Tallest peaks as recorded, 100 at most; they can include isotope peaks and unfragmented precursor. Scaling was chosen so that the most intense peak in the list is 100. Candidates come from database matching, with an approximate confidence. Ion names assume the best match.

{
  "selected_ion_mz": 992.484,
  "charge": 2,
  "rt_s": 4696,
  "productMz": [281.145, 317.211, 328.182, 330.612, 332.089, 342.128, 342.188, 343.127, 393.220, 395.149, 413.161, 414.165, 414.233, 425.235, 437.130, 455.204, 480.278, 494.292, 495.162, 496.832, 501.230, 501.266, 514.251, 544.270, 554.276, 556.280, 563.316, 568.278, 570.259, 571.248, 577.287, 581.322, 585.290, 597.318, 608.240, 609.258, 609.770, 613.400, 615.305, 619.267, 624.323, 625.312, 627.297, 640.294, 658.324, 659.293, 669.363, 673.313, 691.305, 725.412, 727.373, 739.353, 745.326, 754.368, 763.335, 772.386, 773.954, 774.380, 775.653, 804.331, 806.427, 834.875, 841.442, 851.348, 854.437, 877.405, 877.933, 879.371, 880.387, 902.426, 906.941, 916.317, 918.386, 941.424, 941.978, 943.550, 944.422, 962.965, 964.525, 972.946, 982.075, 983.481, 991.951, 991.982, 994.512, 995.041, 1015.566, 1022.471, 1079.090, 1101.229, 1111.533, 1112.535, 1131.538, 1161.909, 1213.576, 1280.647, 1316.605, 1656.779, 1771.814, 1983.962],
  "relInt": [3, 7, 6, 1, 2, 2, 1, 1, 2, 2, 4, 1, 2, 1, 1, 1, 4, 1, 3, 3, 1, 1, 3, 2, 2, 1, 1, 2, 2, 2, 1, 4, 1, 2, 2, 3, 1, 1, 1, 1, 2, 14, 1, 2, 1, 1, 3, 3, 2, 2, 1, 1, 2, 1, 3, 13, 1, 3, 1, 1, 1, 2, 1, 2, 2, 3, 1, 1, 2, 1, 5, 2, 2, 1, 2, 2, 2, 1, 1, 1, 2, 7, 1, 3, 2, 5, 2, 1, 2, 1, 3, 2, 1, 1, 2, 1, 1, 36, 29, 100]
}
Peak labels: y3 at 317.211 | y4 at 480.278 | y5 at 581.322 | y7 at 854.437 | y8 at 983.481 | y9 at 1111.533 | y9 2+ at 556.280 | y14 at 1656.779 | y15 at 1771.814 | b3 at 328.182 | b4 at 425.235 | b5 at 554.276 | b6 at 625.312 | b7 at 772.386 | b11 at 1316.605 | y5-H2O at 563.316 | y15-H2O 2+ at 877.405 | b7-H2O at 754.368 | a6 at 597.318 | precursor at 1983.962 | internal DPE at 342.128 | internal DPEA at 413.161 | internal DPEA M+1 at 414.165 | y9 M+1 at 1112.535
Possible sequences:
1. LVDPEAFTQEWSTYVAK: 99%
Modifications: none; Molecular formula: C92H134N20O29; Matched intensity: 65%; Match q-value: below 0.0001; Stretches of unproven order: L1-V2, V15-K17

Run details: Proteolytic enzyme: trypsin.